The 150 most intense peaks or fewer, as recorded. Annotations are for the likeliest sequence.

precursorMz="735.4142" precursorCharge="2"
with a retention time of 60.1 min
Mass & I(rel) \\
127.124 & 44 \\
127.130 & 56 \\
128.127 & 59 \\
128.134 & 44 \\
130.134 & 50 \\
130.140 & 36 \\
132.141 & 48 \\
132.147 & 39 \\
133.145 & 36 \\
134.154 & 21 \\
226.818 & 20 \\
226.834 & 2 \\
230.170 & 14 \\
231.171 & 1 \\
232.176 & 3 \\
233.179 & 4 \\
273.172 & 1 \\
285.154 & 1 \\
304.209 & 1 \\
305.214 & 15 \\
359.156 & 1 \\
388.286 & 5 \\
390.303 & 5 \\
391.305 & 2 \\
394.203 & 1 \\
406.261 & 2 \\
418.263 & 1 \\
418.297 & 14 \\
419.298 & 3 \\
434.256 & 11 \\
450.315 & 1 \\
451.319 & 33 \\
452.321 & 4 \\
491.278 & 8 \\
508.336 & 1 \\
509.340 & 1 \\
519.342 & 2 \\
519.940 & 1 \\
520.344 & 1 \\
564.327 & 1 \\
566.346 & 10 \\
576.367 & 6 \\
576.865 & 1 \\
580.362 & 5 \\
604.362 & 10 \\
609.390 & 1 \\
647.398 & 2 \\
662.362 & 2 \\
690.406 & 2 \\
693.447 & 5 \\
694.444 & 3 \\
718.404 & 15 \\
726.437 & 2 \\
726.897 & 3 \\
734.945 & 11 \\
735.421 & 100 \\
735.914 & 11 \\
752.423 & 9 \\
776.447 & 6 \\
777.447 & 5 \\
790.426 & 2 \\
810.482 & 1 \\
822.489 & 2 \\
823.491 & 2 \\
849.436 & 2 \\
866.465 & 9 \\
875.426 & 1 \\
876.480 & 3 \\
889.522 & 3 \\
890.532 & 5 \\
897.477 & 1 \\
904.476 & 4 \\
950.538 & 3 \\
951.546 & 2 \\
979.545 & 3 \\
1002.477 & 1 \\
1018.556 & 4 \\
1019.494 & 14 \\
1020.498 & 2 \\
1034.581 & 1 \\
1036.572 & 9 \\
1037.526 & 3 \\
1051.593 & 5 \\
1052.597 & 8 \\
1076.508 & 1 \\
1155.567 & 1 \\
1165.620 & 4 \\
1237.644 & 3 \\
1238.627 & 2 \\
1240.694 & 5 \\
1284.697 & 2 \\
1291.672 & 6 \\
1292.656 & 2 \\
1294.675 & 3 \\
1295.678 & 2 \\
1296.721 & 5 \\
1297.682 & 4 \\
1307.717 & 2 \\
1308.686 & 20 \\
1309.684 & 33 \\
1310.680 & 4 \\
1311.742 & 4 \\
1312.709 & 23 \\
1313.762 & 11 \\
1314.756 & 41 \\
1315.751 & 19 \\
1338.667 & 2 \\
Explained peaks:
451.319	y1
566.346	y2
752.423	y3
866.465	y4
979.545	y5
1036.572	y6
434.256	b1
491.278	b2
604.362	b3
718.404	b4
904.476	b5
849.436	y4-NH3
1018.556	y6-H2O
1002.477	b6-NH3
406.261	a1
576.367	a3
690.406	a4
726.897	precursor-NH3++
285.154	int(GIN)
305.214	whole tag
127.124	tag reporter
127.130	tag reporter
128.127	tag reporter
128.134	tag reporter
130.134	tag reporter
130.140	tag reporter
132.141	tag reporter
132.147	tag reporter
133.145	tag reporter
134.154	tag reporter
452.321	y1 isotope
Best match: [TMTpro]-EGINWDK[TMTpro] [99%]
PTMs: a TMTpro tag on the N-terminus and a TMTpro tag on K7
Calculated monoisotopic mass: 1468.8171 Da
Mass error: -2.2 ppm
Bond coverage: 6 of 6
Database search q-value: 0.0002
Protein match: Putative Flp pilus-assembly TadG-like N-terminal domain-containing protein (Bd0148, Q6MRD9)
Protein positions: 611-617
Order not fixed by the main ion series: none
Likely co-fragmented peptide: [TMTpro]-ITQELEK[TMTpro] [z=2] - b2 519.342, y2 580.362, y3 693.447, b4 776.447, y4 822.489, y6 1051.593

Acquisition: Organism(s): Bdellovibrio bacteriovorus HD100. Sample details: strain: HD100 and K-12 MG1655; material: cell pellet; genotype: wild type; medium: Ca/HEPES buffer. Digestion of the proteins employed trypsin. What were the spectra measured on? Orbitrap Fusion Lumos.